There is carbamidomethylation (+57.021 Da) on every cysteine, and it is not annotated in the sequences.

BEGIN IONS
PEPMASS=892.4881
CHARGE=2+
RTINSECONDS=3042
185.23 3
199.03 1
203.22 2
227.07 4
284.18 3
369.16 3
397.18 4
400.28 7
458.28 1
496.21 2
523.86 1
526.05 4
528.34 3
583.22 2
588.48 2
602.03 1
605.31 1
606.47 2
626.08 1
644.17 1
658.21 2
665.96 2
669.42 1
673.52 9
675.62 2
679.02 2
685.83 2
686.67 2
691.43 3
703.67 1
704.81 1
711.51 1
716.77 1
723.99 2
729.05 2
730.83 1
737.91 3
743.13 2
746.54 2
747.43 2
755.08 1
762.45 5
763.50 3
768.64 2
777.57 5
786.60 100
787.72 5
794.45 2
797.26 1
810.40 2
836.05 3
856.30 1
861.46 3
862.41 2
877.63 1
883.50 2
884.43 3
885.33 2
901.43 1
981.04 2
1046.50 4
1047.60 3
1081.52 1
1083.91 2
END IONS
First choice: LVPEGIEGQVAYKGPAR (almost certain, 99%)
Modified residues: none
Elemental formula: C80H130N22O24
Calculated mass: 1782.9628 Da
Matched intensity: 60%
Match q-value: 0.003
Precursor neutral mass: 1782.962 Da
Fragment matches:
- y4, 400.28
- y5, 528.34
- y6, 691.43
- y7, 762.45
- y8, 861.46
- y10, 1046.50
- y13^2+, 673.52
- y14^2+, 737.91
- y15^2+, 786.60
- y16^2+, 836.05
- a2, 185.23
- y7 iso1, 763.50
- y8 iso1, 862.41
- y10 iso1, 1047.60

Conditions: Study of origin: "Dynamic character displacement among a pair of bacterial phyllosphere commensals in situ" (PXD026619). Species in the dataset: Rhizobium sp. Leaf68 and Sphingomonas sp. Leaf257. Enzyme: trypsin. Fragment spectra were generated by HCD and measured on Orbitrap Fusion. The fragment scans are low resolution (about ±0.5 m/z).